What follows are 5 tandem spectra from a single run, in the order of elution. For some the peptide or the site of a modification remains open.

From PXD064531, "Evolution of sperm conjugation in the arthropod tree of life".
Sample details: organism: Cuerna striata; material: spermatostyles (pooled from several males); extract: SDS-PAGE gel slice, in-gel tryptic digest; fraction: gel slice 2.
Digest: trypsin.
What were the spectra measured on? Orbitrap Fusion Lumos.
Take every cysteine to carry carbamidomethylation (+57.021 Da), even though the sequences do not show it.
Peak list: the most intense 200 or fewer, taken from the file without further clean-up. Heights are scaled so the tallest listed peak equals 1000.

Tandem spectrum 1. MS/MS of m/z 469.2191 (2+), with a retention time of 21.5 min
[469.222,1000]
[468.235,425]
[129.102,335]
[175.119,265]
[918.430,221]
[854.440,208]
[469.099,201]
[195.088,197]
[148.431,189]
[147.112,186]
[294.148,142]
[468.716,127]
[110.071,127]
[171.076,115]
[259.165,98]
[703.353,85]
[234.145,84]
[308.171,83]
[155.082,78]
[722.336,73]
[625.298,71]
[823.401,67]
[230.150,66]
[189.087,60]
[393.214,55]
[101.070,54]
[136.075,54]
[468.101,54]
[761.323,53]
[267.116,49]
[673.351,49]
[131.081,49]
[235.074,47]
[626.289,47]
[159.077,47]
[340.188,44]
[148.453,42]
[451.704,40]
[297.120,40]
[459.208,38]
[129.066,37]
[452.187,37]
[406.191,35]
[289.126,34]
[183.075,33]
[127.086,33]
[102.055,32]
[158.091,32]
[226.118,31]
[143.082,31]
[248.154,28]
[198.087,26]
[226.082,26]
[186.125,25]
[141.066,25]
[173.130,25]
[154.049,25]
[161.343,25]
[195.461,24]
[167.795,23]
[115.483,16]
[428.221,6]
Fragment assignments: -
Candidate: no peptide assigned
Precursor neutral mass: 936.424 Da

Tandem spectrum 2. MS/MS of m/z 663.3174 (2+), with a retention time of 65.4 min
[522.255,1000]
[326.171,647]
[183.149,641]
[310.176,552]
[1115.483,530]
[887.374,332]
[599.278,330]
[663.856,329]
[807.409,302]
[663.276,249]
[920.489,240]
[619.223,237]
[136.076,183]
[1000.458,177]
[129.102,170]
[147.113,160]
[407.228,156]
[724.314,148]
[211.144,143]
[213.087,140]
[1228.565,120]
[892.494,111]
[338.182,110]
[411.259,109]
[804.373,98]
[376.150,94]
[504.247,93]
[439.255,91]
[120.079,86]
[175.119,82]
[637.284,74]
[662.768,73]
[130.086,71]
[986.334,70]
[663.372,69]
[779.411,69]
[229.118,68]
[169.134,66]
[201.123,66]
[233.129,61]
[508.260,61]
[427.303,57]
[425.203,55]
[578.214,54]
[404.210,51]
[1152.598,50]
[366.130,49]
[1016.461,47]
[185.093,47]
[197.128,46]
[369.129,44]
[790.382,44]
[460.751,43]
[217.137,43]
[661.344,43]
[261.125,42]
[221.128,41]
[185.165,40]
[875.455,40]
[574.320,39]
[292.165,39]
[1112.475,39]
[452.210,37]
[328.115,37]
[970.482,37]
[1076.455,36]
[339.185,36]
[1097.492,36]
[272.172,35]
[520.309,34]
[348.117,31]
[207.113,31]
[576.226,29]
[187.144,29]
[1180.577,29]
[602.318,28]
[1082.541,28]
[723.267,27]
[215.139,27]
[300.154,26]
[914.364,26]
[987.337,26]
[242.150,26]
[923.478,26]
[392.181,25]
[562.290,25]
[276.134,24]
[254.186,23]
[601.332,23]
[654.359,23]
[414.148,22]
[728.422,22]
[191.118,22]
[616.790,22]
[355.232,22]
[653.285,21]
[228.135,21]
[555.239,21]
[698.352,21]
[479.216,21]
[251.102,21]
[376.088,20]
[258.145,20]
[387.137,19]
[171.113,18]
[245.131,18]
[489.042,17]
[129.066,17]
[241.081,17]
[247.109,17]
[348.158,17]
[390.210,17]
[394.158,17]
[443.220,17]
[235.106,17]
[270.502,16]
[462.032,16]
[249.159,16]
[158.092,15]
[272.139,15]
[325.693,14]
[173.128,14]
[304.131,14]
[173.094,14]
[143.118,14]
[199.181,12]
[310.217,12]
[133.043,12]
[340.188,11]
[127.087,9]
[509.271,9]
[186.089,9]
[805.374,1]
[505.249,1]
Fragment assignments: -
Candidate: unknown
Precursor neutral mass: 1324.620 Da

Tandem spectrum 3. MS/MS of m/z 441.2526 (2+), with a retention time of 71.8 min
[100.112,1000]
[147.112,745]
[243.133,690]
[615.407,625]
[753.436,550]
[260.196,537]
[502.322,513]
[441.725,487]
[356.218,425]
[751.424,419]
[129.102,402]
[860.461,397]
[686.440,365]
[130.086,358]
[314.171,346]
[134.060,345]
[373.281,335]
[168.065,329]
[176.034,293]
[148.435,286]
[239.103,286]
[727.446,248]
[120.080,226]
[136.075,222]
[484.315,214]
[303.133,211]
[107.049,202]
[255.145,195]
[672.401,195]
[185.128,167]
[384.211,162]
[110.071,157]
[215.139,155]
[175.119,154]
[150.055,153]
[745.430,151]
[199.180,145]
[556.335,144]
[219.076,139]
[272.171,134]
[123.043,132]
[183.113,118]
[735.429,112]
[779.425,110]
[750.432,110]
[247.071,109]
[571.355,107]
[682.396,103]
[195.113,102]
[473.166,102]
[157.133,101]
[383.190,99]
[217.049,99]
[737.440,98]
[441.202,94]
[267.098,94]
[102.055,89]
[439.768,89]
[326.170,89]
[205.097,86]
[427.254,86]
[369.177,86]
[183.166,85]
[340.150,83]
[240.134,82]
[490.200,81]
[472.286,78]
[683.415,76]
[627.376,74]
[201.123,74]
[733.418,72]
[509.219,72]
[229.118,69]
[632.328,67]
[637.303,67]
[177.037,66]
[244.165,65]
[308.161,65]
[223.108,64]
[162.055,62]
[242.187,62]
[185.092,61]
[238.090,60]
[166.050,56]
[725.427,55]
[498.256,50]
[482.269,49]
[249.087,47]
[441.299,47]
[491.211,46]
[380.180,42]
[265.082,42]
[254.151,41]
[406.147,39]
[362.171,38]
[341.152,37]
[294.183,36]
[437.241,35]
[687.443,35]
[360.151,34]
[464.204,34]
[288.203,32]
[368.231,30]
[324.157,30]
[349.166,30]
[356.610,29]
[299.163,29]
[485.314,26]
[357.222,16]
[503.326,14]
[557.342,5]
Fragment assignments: -
Candidate: unknown
Precursor neutral mass: 880.491 Da

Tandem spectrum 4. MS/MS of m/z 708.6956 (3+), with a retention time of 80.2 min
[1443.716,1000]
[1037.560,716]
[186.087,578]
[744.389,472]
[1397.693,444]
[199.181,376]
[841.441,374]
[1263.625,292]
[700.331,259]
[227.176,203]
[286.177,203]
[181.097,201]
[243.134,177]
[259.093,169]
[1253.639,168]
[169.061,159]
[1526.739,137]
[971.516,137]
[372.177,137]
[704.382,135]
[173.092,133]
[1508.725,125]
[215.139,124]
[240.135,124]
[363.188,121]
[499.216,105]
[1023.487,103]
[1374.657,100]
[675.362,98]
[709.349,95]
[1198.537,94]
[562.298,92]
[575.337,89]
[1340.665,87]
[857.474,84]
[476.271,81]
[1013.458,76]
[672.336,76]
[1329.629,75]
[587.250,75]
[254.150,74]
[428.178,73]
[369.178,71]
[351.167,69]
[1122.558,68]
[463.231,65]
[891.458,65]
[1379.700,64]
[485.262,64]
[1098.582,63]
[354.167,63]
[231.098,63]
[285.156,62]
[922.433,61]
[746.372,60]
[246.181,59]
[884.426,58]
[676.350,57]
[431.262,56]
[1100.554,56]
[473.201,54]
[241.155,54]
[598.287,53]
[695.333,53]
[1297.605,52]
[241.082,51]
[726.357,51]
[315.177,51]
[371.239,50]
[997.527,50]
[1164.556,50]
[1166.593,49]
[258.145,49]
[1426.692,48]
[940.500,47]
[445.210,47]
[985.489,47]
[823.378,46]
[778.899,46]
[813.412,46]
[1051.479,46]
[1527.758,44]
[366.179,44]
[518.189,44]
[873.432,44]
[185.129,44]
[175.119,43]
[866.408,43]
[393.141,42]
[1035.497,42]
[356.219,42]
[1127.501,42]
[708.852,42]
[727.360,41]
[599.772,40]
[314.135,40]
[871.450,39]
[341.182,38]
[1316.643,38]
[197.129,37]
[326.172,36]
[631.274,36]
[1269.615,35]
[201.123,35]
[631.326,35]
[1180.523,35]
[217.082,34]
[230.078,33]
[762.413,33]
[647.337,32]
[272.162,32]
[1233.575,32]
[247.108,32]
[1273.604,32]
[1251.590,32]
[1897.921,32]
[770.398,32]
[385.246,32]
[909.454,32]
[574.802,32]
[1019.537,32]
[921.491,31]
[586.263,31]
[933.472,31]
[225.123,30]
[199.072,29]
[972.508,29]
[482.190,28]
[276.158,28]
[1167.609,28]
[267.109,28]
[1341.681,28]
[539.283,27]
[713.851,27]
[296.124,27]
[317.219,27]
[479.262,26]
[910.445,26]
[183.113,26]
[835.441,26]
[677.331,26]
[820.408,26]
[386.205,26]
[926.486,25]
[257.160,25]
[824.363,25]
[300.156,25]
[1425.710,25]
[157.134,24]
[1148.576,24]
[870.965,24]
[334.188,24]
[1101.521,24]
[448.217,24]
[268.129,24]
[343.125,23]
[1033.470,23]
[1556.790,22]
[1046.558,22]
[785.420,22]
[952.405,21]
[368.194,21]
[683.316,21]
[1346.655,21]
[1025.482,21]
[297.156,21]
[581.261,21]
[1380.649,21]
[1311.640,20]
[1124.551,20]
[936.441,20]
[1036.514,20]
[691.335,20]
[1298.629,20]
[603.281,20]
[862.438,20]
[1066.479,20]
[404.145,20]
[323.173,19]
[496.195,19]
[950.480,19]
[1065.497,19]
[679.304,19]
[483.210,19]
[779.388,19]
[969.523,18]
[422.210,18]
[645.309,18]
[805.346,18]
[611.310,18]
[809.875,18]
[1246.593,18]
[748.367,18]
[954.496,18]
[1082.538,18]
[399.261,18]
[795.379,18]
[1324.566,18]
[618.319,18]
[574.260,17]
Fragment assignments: -
Candidate: no reliable match
Precursor neutral mass: 2123.065 Da

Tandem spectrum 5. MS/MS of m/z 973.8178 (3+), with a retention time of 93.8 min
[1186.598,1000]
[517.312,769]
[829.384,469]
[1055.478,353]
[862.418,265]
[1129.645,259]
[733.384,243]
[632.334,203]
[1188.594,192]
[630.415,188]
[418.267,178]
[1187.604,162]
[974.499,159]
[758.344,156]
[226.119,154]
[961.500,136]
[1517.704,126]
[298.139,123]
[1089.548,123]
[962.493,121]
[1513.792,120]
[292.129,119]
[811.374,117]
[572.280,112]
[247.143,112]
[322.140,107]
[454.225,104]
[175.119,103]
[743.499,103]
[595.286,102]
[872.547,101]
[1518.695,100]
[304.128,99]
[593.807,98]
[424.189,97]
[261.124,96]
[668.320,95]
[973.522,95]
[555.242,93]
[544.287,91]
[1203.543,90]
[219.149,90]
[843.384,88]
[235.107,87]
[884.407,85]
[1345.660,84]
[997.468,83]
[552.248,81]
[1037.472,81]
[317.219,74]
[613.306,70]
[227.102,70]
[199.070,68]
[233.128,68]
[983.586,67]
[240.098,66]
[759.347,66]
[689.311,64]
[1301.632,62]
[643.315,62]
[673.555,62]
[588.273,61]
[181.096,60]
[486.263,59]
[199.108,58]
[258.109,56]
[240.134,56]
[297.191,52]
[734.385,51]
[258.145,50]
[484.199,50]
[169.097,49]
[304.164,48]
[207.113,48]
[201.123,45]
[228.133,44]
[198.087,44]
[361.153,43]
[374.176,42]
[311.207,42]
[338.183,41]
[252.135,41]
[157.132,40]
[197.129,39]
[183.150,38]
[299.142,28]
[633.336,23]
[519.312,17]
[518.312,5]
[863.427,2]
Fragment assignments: -
Candidate: unassigned
Precursor neutral mass: 2918.432 Da